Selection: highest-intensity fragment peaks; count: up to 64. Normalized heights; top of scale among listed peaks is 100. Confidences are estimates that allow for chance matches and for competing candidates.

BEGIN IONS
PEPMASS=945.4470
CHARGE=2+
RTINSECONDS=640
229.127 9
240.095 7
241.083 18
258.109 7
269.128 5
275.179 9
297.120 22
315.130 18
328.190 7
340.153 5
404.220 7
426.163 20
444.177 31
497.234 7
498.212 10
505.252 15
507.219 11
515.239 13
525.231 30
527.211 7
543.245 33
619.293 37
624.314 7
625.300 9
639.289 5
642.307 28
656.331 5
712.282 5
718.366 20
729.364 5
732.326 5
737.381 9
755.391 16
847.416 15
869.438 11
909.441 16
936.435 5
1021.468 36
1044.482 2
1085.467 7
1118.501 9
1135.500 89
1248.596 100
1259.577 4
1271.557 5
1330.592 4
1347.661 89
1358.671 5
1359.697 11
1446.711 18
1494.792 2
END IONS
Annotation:
mz,ion
404.220,y4
505.252,y5
619.293,y6
718.366,y7
847.416,y8
1021.468,y9
1135.500,y10
1248.596,y11
1347.661,y12
1446.711,y13
315.130,b3
444.177,b4
543.245,b5
642.307,b6
755.391,b7
869.438,b8
297.120,b3-18
426.163,b4-18
525.231,b5-18
737.381,b7-18
936.435,precursor-18^2+
258.109,internal QE
328.190,internal EVV
Interpretation: EGQEVVLNC(pam)EVNTEGAK
Posterior probability: 0.98
Also possible: -
Mods: propionamide on C9 | Calculated mass: 1888.8837 Da | Precursor mass error: -2.2 ppm | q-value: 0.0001 | Stretches of unproven order: E1-Q3, E14-K17

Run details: The sample was prepared from Dicentrarchus labrax. The study tests how high pressure processing (600 MPa, 25 °C, 5 min) affects the quality and shelf life of European sea bass fillets stored at 2 °C, compared with unprocessed control fillets. Label-free SWATH-MS proteomics was run on pooled myofibrillar and sarcoplasmic protein extracts from control and processed fillets after short-term and long-term storage. Conditions of this sample: run type: pooled QC. Digestion enzyme: trypsin. MS/MS acquired on TripleTOF 5600.